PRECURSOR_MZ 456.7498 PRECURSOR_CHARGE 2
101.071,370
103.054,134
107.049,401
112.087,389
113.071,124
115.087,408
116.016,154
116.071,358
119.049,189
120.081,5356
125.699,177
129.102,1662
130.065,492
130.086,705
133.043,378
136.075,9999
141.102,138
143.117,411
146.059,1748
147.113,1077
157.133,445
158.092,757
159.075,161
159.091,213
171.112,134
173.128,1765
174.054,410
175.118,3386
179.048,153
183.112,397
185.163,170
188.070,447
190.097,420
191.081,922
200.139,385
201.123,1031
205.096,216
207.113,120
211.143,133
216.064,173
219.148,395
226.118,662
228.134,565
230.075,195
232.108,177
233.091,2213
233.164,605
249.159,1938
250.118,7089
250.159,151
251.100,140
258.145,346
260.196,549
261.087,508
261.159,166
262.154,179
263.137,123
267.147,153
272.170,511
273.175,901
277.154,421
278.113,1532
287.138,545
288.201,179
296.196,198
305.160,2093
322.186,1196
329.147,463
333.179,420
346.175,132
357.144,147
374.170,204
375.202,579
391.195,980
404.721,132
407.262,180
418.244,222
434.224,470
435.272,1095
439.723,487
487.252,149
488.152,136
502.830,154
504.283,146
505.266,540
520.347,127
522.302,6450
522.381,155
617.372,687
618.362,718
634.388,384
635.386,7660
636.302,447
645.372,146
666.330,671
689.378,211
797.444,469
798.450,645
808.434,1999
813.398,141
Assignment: NYLSIFR 99%
Theoretical neutral mass: 911.4865 Da | Share of listed intensity explained: 65% | Bond coverage: 6 of 6 | Protein: Calpain-1 catalytic subunit (CAPN1, P07384) | Protein's organism: Homo sapiens | Neutral mass: 911.485 Da | Order taken from the database: none
Annotation:
* 175.118 = y1 +R
* 322.186 = y2 +F
* 435.272 = y3 +I
* 522.302 = y4 +S
* 635.386 = y5 +L
* 798.450 = y6 +Y
* 278.113 = b2 +NY
* 391.195 = b3 +L
* 158.092 = y1-17
* 305.160 = y2-17
* 418.244 = y3-17
* 617.372 = y5-18
* 618.362 = y5-17
* 261.087 = b2-17
* 374.170 = b3-17
* 250.118 = a2
* 173.128 = internal LS-28
* 183.112 = internal LS-18
* 201.123 = internal LS
* 233.164 = internal IF-28
* 249.159 = internal YL-28
* 261.159 = internal IF
* 277.154 = internal YL
* 112.087 = immonium R-17
* 120.081 = immonium F
* 136.075 = immonium Y

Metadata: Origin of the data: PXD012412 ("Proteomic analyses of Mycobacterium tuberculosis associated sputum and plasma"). The study's record names Mycobacterium tuberculosis and Homo sapiens. Conditions of this sample: extract: FASP tryptic digest. Protease for the digest: trypsin. Tandem mass spectra were obtained on Q Exactive by means of HCD fragmentation.